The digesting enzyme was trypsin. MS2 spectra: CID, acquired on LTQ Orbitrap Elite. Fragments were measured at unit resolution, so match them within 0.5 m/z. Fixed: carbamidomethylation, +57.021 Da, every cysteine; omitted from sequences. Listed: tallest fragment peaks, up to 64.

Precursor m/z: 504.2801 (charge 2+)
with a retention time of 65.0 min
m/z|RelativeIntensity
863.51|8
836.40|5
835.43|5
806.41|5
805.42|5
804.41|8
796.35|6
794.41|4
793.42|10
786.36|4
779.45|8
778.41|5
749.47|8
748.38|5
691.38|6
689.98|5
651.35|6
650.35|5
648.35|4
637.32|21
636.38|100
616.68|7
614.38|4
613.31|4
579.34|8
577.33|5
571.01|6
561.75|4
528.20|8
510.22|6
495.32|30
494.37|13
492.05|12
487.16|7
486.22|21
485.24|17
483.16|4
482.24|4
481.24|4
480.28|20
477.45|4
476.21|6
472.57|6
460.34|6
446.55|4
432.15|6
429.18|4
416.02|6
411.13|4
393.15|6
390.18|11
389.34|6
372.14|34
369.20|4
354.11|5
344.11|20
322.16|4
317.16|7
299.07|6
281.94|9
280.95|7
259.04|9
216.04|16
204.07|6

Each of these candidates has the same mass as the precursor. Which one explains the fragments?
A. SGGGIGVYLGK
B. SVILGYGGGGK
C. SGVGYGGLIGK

Option A.

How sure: 0.99
Peak identities: {"636.38": "y6", "372.14": "b5", "495.32": "p-H2O(2+)", "637.32": "y6+i", "480.28": "y4", "259.04": "b4", "804.41": "b9", "749.47": "y7", "528.20": "b7", "579.34": "y5", "863.51": "y9", "317.16": "y3", "691.38": "b8", "204.07": "y2", "510.22": "b7-H2O", "806.41": "y8", "354.11": "b5-H2O", "805.42": "b9+i", "411.13": "b6-H2O", "786.36": "b9-H2O", "429.18": "b6", "481.24": "y4+i"}